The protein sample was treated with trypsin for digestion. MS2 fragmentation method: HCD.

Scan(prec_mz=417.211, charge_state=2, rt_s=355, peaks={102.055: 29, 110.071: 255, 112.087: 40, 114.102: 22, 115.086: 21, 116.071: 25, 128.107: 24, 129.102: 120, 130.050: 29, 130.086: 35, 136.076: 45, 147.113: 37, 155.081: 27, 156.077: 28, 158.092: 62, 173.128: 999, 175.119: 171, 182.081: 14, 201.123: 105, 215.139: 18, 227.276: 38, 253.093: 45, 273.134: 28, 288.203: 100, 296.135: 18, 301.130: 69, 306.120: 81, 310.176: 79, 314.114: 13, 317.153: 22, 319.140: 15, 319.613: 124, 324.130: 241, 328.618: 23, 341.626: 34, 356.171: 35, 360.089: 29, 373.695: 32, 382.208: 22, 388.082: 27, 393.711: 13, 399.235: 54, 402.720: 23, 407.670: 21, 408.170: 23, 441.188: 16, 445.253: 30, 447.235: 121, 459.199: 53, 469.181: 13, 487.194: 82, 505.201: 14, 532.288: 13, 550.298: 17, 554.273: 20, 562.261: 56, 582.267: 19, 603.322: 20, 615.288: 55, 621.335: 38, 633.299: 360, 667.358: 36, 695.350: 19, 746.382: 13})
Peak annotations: y1 +K 147.113; y2 +Y 310.176; y3 +H 447.235; y4 +D 562.261; y5 +A 633.299; y5++ 317.153; y6 +L 746.382; y6++ 373.695; b2 +SL 201.123; y1-H2O 129.102; y1-NH3 130.086; y5-H2O 615.288; a2 173.128; int. DH 253.093; int. HY-CO 273.134; int. HY 301.130; int. ADH 324.130; int. ADHY 487.194; imm(H) 110.071; imm(Y) 136.076
Top candidate: SLADHYK
Probability: 99%
Alternatives: none
Modified residues: none | Theoretical neutral mass: 832.4079 Da | Bond coverage: 6 of 6 | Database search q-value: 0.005 | Measured neutral mass: 832.407 Da | Order taken from the database: none